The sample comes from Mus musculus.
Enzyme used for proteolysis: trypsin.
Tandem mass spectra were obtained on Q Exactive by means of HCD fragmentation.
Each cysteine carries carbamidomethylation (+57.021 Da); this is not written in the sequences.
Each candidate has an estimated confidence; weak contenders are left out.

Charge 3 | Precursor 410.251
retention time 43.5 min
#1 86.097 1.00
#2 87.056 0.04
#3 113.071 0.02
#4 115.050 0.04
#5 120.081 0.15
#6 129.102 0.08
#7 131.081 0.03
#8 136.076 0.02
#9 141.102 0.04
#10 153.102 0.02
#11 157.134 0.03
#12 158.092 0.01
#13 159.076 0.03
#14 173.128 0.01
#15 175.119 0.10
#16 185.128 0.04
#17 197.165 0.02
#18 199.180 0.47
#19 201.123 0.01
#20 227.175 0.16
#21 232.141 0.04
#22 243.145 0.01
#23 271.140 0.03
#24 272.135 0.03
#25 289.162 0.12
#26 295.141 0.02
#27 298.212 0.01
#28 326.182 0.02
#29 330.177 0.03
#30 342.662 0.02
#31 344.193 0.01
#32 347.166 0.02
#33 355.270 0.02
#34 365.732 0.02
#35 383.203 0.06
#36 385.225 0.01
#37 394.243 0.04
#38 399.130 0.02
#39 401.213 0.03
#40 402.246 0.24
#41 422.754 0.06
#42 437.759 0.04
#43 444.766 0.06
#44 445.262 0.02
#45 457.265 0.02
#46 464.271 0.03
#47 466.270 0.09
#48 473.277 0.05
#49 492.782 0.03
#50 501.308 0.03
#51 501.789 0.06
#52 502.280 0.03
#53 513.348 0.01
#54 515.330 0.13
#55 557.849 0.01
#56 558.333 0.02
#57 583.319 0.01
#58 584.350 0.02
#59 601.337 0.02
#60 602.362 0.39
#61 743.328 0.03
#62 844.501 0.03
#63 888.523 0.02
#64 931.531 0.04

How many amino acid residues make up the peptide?
It has 10 residues.

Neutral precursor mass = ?
The m/z less the proton mass (1.00728), all multiplied by 3, is 1227.731 Da.

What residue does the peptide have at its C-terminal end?
Arginine [R].

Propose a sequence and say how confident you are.
LLASK[+114.0429]SLLNR
Estimated confidence: very high
Could also be: none

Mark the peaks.
86.097 [Imm-L/I] | 87.056 [Imm-N] | 131.081 [int AS-CO] | 157.134 [int LA-CO] | 158.092 [y1-NH3] | 159.076 [int AS] | 173.128 [int SL-CO] | 175.119 [y1] | 185.128 [int LA] | 199.180 [a2] | 201.123 [int SL] | 227.175 [b2] | 272.135 [y2-NH3] | 289.162 [y2] | 298.212 [b3] | 330.177 [int SK[+114.0429]] | 383.203 [int ASK[+114.0429]-H2O] | 401.213 [int ASK[+114.0429]] | 402.246 [y3] | 422.754 [y6(2+)] | 457.265 [y7-H2O(2+)] | 466.270 [y7(2+)] | 492.782 [y8-H2O(2+)] | 501.789 [y8(2+)] | 515.330 [y4] | 558.333 [y9(2+)] | 584.350 [y5-H2O] | 602.362 [y5] | 844.501 [y6] | 931.531 [y7]

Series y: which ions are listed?
y1, y2, y3, y4, y5, y6, y7, y8 and y9.

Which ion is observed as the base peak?
The peak at m/z 86.097 is assigned to Imm-L/I, which represents the immonium ion of leucine or isoleucine.